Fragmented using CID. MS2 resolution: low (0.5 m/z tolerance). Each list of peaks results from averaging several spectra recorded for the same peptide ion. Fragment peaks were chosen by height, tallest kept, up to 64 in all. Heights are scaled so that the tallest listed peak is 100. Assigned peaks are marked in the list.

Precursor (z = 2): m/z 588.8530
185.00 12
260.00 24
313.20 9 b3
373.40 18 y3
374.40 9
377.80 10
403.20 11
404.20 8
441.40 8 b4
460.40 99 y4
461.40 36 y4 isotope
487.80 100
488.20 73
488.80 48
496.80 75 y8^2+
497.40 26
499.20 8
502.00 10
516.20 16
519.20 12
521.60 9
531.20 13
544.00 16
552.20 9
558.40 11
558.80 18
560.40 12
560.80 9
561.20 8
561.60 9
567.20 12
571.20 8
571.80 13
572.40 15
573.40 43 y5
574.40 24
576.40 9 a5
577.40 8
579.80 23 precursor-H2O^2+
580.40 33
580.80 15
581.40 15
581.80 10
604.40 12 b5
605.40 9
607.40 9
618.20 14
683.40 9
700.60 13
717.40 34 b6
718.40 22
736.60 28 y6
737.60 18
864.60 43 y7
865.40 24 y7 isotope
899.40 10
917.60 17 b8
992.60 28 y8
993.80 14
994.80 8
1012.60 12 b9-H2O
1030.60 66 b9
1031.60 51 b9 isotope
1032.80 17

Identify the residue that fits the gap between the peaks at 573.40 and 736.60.
A residue mass of 163.06, that of tyrosine (Y), matches the observed gap of 163.20.

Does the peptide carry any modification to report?
None to report.

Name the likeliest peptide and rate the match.
ALQQYLSLLK, probability 99%

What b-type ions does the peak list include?
b3, b4, b5, b6, b8 and b9.

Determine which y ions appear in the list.
y3, y4, y5, y6, y7 and y8.